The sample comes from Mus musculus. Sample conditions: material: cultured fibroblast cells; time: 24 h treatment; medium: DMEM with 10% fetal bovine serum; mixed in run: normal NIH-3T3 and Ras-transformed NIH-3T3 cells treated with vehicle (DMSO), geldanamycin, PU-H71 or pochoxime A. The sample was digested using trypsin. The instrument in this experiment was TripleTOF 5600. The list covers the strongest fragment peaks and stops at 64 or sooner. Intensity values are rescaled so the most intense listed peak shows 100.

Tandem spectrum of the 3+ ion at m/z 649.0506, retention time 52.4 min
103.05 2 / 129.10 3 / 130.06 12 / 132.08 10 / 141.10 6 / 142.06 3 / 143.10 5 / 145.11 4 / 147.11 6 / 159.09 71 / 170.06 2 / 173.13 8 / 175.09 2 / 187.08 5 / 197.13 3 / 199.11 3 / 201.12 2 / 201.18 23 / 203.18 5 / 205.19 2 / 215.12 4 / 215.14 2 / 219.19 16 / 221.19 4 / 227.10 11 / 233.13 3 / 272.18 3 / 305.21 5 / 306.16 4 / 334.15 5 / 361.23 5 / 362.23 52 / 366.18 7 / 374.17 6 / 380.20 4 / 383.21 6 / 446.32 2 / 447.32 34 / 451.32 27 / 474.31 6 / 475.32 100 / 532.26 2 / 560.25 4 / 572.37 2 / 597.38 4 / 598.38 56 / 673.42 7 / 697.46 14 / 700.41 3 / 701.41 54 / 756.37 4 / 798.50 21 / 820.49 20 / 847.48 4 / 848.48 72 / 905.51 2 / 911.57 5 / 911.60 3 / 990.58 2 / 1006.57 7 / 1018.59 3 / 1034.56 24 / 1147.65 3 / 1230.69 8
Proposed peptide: (itraq8)-GIPEFWLTVFK(itraq8), 0.99
Mods: an iTRAQ 8-plex tag on the N-terminus and an iTRAQ 8-plex tag on K11
Theoretical neutral mass: 1944.1334 Da
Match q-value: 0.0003
Protein's organism: Mus musculus
Fragment matches: 159.09 [immonium W] | 173.13 [internal TV-CO] | 197.13 [internal LT-H2O] | 199.11 [internal PE-CO] | 201.12 [internal TV] | 215.14 [internal LT] | 227.10 [internal PE] | 305.21 [tag ion] | 306.16 [internal FW-CO] | 334.15 [internal FW] | 362.23 [b1] | 374.17 [internal PEF] | 447.32 [a2] | 451.32 [y1] | 475.32 [b2] | 560.25 [internal PEFW] | 572.37 [b3] | 598.38 [y2] | 673.42 [a4] | 697.46 [y3] | 701.41 [b4] | 798.50 [y4] | 820.49 [a5] | 848.48 [b5] | 911.57 [y5] | 1034.56 [b6] | 1147.65 [b7] | 1230.69 [b8-H2O]